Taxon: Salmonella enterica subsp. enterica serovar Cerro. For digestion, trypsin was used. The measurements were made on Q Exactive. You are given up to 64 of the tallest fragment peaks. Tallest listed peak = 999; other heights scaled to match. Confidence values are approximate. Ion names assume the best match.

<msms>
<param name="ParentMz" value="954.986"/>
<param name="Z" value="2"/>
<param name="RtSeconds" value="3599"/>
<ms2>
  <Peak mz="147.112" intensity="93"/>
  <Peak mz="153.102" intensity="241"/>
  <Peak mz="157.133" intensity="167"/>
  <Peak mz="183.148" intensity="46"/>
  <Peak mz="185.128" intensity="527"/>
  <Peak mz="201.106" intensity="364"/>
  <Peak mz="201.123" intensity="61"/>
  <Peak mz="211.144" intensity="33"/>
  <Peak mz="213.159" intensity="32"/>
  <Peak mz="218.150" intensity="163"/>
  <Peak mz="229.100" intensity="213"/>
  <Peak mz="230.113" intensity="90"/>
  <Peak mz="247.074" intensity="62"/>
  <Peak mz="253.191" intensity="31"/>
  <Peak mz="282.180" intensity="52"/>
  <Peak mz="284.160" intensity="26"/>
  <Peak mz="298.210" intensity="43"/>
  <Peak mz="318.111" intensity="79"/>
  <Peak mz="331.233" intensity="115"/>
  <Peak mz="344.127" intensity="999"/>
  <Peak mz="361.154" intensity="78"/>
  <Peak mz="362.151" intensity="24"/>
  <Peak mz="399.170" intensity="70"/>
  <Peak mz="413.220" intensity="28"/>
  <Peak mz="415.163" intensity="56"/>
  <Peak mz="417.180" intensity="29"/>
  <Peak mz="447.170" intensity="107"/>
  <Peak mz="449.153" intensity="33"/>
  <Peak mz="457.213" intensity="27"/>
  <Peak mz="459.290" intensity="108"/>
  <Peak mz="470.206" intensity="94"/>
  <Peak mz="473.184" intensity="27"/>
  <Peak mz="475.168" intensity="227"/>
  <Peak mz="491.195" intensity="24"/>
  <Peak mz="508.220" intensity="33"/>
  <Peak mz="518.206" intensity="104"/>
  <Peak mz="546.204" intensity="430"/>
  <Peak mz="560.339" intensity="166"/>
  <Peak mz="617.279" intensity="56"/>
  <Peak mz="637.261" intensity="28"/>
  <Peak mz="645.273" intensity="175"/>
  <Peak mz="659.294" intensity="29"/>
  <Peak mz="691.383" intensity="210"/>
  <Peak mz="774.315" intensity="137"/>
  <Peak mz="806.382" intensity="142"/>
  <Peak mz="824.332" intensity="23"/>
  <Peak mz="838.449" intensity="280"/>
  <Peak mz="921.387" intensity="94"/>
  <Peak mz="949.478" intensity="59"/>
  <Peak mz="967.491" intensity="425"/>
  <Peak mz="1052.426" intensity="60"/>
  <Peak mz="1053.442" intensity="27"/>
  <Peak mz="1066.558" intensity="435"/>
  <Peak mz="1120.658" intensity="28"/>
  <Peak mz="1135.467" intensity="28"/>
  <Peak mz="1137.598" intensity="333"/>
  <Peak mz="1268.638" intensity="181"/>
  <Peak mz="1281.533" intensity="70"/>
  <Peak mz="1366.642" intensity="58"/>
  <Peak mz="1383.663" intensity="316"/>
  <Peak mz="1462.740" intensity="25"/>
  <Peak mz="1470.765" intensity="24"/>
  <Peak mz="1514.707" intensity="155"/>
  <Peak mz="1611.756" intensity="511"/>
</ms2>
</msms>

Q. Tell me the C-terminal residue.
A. K, lysine.

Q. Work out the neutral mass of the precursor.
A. Evaluating 2 × (m/z − 1.00728) gives 1907.957 Da.

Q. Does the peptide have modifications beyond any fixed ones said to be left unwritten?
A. The answer is no.

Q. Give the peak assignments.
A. y1 = 147.112, a2 = 157.133, internal IP-CO = 183.148, b2 = 185.128, internal PM-CO = 201.106, y2-NH3 = 201.123, internal IP = 211.144, y2 = 218.150, internal PM = 229.100, internal TQ = 230.113, internal MD = 247.074, internal AIP = 282.180, b3 = 298.210, internal DMA = 318.111, y3 = 331.233, internal PMD = 344.127, internal MTQ = 361.154, internal AIPM = 413.220, internal DMAV = 417.180, internal MDMA = 449.153, internal IPMD = 457.213, y4 = 459.290, internal PMDM = 475.168, internal FMTQ = 508.220, internal PMDMA = 546.204, y5 = 560.339, internal PMDMAV = 645.273, y6 = 691.383, y14^2 = 806.382, y7 = 838.449, y8-H2O = 949.478, y8 = 967.491, y9 = 1066.558, y10 = 1137.598, y11 = 1268.638, y12-NH3 = 1366.642, y12 = 1383.663, y13 = 1514.707, y14 = 1611.756

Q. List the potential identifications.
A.
  LAIPMDMAVEFMTQIAK (near certain)